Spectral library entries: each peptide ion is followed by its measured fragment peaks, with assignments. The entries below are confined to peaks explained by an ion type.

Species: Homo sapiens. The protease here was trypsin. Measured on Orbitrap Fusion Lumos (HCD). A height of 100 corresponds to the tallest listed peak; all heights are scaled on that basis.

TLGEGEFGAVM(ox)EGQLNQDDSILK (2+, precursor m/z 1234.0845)
- 129.102 ... 36 = y1-H2O
- 130.086 ... 26 = y1-NH3
- 147.113 ... 49 = y1
- 187.072 ... 64 = int(GE)
- 187.144 ... 87 = a2
- 215.140 ... 43 = b2
- 244.093 ... 39 = int(QD)
- 260.197 ... 66 = y2
- 272.162 ... 34 = b3
- 373.139 ... 27 = int(GEGE)
- 460.313 ... 63 = y4
- 569.258 ... 49 = b6-H2O
- 575.345 ... 51 = y5
- 690.376 ... 58 = y6
- 716.322 ... 27 = b7-H2O
- 773.340 ... 27 = b8-H2O
- 818.429 ... 47 = y7
- 844.384 ... 40 = b9-H2O
- 915.449 ... 28 = y8-NH3
- 932.470 ... 97 = y8
- 1045.555 ... 78 = y9
- 1230.634 ... 100 = y11
- 1359.680 ... 76 = y12
- 1442.718 ... 70 = y13-CH4SO
- 1506.711 ... 65 = y13
- 1605.781 ... 31 = y14
- 1669.847 ... 40 = y16-CH4SO
- 1733.838 ... 32 = y16
Posterior probability: 99%